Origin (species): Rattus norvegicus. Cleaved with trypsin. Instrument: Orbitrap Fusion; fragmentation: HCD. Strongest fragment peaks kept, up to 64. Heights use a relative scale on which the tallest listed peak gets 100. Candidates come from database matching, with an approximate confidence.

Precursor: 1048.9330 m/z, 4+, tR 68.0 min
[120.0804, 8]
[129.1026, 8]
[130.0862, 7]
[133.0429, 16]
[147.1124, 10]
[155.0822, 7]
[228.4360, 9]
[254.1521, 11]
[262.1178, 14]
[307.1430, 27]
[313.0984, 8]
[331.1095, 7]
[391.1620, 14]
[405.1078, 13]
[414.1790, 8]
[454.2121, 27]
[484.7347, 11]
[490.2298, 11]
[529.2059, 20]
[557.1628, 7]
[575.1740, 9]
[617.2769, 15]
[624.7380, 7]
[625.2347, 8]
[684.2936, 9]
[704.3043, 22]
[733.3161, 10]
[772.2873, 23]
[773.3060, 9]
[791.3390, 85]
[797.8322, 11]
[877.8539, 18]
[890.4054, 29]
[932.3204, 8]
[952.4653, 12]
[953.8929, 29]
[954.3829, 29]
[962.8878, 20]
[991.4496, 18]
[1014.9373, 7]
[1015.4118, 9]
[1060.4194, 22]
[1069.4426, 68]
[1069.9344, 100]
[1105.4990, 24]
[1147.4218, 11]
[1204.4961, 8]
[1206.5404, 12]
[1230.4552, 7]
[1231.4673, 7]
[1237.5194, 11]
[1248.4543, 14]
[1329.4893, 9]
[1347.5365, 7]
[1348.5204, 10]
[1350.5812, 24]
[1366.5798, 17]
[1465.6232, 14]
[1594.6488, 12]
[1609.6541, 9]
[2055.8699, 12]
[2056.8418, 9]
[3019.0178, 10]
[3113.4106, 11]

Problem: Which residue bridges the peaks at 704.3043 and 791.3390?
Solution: Subtraction gives 87.0347, which matches the residue mass of serine (S) (87.0320).

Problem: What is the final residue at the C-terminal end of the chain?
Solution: Lysine (K)

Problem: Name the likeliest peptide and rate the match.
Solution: FNEVSQKC[+57.0215]EDIDEC[+57.0215]STIPGVC[+57.0215]DGGEC[+57.0215]TNTVSSYFC[+57.0215]K (firm, 99%)

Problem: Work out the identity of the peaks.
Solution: 147.1124 = y1, 307.1430 = y2, 454.2121 = y3, 617.2769 = y4, 704.3043 = y5, 791.3390 = y6, 890.4054 = y7, 991.4496 = y8, 1105.4990 = y9, 1206.5404 = y10, 1366.5798 = y11, 1609.6541 = y14, 1069.4426 = y19²⁺, 262.1178 = b2, 391.1620 = b3, 490.2298 = b4, 1237.5194 = b10, 1350.5812 = b11, 1465.6232 = b12, 733.3161 = b12²⁺, 1594.6488 = b13, 797.8322 = b13²⁺, 877.8539 = b14²⁺, 2055.8699 = b17, 129.1026 = y1-H2O, 130.0862 = y1-NH3, 1060.4194 = y19-H2O²⁺, 962.8878 = b16-H2O²⁺, 155.0822 = int. PG, 254.1521 = int. PGV, 405.1078 = int. C[+57.0215]ED, 414.1790 = int. PGVC[+57.0215], 529.2059 = int. PGVC[+57.0215]D, 120.0804 = imm. F, 133.0429 = imm. C(cam)

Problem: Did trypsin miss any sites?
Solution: Cleavage was missed after K7, for a total of 1.

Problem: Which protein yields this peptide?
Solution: Fibrillin-1 (Fbn1, A6HPX0), residues 279 to 314.

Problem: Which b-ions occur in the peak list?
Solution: b2, b3, b4, b10, b11, b12, b13, b14 and b17.

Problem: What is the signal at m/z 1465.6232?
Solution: m/z 1465.6232 is due to b12, that is, the first 12 residues (FNEVSQKCEDID), charge 1+.